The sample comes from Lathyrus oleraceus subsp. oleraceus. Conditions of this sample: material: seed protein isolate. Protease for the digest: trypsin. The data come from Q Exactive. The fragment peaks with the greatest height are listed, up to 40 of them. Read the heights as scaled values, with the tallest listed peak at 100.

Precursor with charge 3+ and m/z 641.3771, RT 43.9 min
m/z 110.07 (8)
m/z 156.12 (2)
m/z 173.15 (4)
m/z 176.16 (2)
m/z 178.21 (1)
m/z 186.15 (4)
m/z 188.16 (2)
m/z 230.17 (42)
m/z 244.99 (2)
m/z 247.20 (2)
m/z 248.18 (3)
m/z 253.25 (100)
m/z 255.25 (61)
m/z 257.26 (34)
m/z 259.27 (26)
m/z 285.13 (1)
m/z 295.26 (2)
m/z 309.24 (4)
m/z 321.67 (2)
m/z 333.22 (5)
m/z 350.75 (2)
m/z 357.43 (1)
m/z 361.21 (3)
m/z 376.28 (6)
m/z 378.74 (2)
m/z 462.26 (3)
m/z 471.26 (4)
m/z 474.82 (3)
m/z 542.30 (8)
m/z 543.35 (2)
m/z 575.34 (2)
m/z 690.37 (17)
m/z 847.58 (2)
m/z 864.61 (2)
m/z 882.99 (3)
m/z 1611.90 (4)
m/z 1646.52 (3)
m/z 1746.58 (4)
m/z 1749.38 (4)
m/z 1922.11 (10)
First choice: [+229.1629]-MTLDFHTNK[+229.1629]K[+229.1629] (highly likely)
PTMs: a TMT 6/10/11-plex tag on the N-terminus, a TMT 6/10/11-plex tag on K9 and a TMT 6/10/11-plex tag on K10 | Theoretical neutral mass: 1921.1064 Da | Precursor mass error: +1.6 ppm | Share of listed intensity explained: 27% | Bonds covered: 8 of 9 | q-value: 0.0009
Marked peaks:
* 230.17 = tag ion
* 690.37 = b4
* 1922.11 = p
* 110.07 = immonium H
* 376.28 = y1
* 333.22 = a1
* 462.26 = b2
* 361.21 = b1
* 474.82 = y4^2
* 543.35 = y5^2
* 847.58 = y3
* 575.34 = b3